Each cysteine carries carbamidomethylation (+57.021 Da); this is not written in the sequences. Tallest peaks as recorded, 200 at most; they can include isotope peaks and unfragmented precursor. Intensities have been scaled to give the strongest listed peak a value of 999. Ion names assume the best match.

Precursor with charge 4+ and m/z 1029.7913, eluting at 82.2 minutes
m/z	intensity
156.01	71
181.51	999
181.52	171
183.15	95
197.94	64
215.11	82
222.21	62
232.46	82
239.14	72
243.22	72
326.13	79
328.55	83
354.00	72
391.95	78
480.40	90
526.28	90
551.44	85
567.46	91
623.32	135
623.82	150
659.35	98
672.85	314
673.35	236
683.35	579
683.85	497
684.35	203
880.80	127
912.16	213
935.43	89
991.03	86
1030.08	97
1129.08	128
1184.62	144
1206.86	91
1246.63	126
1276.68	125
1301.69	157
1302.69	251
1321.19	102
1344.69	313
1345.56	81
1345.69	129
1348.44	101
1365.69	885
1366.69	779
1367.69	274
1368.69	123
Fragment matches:
- 623.32: b11++
- 623.82: b11++ iso1
- 672.85: b12++
- 673.35: b12++ iso1
- 683.35: y13++
- 683.85: y13++ iso1
- 684.35: y13++ iso2
- 1301.69: y13-CH4SO
- 1344.69: b12
- 1345.69: b12 iso1
- 1365.69: y13
- 1366.69: y13 iso1
- 1367.69: y13 iso2
- 1368.69: y13 iso3
Rank 1: SSHPGKFEYLVVPILDAEGVDLVATLPPM[Oxidation]FGFIEAAAAK (confidence 60%)
Precursor neutral mass: 4115.136 Da

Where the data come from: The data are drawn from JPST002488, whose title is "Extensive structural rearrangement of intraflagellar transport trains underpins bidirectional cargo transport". Taxon: Chlamydomonas reinhardtii. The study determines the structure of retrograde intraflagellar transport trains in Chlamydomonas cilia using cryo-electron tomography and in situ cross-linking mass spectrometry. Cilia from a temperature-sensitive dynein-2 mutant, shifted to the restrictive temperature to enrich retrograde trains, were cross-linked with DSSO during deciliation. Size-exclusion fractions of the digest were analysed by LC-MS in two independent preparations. Sample conditions: strain: CC-4422 (dhc1b-3, mt+); genotype: dhc1b-3 temperature-sensitive dynein-2 heavy chain mutant; material: cilia; treatment: 34 °C for 10 hours, in situ DSSO cross-linking; medium: Tris-acetate-phosphate (TAP); extract: DSSO cross-linked peptides, size exclusion chromatography fraction; fraction: SEC B2. The proteins underwent trypsin digestion. These spectra were measured on Orbitrap Eclipse.